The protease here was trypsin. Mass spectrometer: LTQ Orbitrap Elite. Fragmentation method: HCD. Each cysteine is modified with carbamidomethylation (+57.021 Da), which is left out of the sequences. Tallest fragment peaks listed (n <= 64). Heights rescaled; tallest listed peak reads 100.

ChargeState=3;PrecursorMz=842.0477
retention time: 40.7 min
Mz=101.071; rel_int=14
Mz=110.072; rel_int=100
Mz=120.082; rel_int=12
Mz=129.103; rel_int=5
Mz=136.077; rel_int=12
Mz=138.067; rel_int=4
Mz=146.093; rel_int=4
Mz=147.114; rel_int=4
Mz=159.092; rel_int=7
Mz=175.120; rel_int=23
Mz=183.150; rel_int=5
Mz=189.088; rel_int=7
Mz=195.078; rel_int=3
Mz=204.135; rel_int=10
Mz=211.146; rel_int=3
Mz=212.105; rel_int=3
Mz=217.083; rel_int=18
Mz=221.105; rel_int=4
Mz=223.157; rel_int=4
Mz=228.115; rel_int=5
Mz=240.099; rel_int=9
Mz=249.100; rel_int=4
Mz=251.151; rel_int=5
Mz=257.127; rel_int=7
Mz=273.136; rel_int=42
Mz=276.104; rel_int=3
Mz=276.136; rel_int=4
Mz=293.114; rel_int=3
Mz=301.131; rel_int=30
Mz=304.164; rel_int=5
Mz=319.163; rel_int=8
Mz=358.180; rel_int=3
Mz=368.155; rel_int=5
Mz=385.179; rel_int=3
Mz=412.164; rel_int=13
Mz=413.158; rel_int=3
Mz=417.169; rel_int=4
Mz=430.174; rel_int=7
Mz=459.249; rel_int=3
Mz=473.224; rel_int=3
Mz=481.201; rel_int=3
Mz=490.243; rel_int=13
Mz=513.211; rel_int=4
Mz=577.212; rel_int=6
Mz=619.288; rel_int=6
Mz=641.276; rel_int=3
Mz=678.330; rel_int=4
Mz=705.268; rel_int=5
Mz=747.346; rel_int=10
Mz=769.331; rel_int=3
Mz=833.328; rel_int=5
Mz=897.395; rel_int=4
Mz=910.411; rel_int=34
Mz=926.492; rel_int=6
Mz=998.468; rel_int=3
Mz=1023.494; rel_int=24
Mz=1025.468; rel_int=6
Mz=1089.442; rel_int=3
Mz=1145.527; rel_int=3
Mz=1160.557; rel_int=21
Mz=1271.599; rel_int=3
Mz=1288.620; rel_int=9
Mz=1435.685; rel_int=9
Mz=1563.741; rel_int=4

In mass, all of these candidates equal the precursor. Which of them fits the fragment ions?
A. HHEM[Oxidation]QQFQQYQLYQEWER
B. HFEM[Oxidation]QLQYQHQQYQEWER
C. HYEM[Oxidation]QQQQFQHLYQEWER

C (HYEM[Oxidation]QQQQFQHLYQEWER).

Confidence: near certain
Annotation: 110.072 H immonium, 273.136 a2, 910.411 y6, 301.131 b2, 1023.494 y7, 175.120 y1, 1160.557 y8, 101.071 Q immonium, 490.243 y3, 412.164 b3-H2O, 120.082 F immonium, 136.077 Y immonium, 747.346 y5, 1435.685 y10, 1288.620 y9, 257.127 int. QQ, 430.174 b3, 159.092 W immonium, 619.288 y4, 577.212 b4, 705.268 b5, 251.151 int. HL, 833.328 b6, 304.164 y2, 1563.741 y11, 513.211 b4-CH4SO, 223.157 int. HL-CO, 417.169 b6++, 276.136 int. QF, 897.395 b7-CH4SO, 641.276 b5-CH4SO, 293.114 int. YE, 481.201 b7++, 769.331 b6-CH4SO, 1089.442 b8, 1271.599 y9-NH3, 276.104 int. M[Oxidation]Q